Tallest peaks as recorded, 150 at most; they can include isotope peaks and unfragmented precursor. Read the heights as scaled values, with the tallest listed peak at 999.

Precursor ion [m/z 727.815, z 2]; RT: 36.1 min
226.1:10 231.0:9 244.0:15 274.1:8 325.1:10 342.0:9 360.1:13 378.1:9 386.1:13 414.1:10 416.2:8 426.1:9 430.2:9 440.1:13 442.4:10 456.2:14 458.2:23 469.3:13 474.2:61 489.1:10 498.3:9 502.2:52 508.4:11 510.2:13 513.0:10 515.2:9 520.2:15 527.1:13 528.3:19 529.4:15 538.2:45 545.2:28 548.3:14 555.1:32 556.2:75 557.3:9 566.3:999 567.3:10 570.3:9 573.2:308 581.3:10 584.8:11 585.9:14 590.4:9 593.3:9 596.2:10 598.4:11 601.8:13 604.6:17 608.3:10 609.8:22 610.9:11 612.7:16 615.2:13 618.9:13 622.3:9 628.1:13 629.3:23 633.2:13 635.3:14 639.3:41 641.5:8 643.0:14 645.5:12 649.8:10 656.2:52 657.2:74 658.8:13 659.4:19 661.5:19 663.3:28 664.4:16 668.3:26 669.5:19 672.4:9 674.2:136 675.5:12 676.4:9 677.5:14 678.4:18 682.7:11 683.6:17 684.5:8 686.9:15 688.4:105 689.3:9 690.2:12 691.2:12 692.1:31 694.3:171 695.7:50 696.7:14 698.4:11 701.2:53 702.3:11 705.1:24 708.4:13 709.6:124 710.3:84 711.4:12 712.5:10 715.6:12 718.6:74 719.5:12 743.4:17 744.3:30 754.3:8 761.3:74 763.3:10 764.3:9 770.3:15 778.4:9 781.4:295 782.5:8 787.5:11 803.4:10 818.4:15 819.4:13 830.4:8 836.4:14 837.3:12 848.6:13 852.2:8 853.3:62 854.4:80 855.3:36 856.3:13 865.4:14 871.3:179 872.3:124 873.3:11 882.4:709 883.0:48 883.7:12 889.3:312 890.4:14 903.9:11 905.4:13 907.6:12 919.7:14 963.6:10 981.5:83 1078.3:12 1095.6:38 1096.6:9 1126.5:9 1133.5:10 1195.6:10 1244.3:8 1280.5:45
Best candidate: DDENVTSQPFM(+15.99)R, high, 99%
Calculated mass: 1453.6144 Da; Matched intensity: 61%; Backbone bonds with an ion: 7 of 11; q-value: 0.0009
Interpreted peaks: y4 566.3; y7 882.4; b8 889.3; b5 573.2; y6 781.4; b8-H2O 871.3; y5 694.3; b6 674.2; y8 981.5; b5-NH3 556.2; b7 761.3; b6-NH3 657.2; b4 474.2; b6-H2O 656.2; b11 1280.5; y9 1095.6; b5-H2O 555.1; b7-NH3 744.3; a5 545.2; b8 isotope 890.4; y4 isotope 567.3; b5-NH3 isotope 557.3; y9 isotope 1096.6; y6 isotope 782.5

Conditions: The protein sample was treated with trypsin for digestion. MS2 spectra: CID, acquired on LTQ Orbitrap Elite. Fragments were measured at unit resolution, so match them within 0.5 m/z.